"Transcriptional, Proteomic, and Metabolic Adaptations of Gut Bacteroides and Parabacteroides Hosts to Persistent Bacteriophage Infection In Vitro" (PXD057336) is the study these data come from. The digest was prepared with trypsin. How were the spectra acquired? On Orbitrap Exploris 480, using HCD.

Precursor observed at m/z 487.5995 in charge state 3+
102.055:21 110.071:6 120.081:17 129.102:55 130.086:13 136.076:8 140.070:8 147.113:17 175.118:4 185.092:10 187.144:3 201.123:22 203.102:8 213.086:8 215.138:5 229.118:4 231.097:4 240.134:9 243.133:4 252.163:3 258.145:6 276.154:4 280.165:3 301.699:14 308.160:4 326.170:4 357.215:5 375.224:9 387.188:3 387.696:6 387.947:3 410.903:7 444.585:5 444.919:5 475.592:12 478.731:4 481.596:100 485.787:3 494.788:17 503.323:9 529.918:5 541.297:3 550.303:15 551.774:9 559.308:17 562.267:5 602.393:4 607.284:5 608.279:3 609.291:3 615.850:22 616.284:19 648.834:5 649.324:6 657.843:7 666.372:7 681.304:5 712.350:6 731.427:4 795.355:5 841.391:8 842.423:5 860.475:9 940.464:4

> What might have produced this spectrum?
ETLEKEEVKVEK
Probability correct: 99%

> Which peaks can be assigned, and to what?
y1 at 147.113, y2 at 276.154, y3 at 375.224, y4 at 503.323, y4 2+ at 252.163, y5 at 602.393, y5 2+ at 301.699, y6 at 731.427, y7 at 860.475, y8 2+ at 494.788, y9 2+ at 559.308, y10 2+ at 615.850, y10 3+ at 410.903, y11 2+ at 666.372, y11 3+ at 444.585, b2 at 231.097, b11 2+ at 657.843, y1-H2O at 129.102, y1-NH3 at 130.086, y2-H2O at 258.145, y3-H2O at 357.215, y8-H2O 2+ at 485.787, y9-H2O 2+ at 550.303, b2-H2O at 213.086, b3-H2O at 326.170, b6-H2O at 712.350, b7-H2O at 841.391, b8-H2O at 940.464, b11-H2O 2+ at 648.834, b11-NH3 2+ at 649.324, a1 at 102.055, a2 at 203.102, prec-H2O 3+ at 481.596, int. TL-CO at 187.144, int. EV-CO at 201.123, int. TL at 215.138, int. EV at 229.118, int. LE at 243.133, int. EKE at 387.188, y11 3+ isotope at 444.919